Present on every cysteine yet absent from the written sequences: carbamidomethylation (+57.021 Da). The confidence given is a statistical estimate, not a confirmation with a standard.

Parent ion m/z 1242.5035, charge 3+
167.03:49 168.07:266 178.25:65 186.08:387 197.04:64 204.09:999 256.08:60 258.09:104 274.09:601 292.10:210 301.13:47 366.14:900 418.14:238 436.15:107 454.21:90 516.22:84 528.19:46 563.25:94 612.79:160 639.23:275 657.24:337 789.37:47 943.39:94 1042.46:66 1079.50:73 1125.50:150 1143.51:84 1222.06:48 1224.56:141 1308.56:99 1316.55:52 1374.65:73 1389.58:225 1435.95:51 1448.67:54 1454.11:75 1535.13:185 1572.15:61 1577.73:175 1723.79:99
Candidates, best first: unknown
Measured neutral mass: 3724.489 Da

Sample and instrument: The biological material was derived from Homo sapiens. Proteins were cut into peptides with trypsin. Spectra were acquired by HCD fragmentation; the instrument was Orbitrap Fusion Lumos.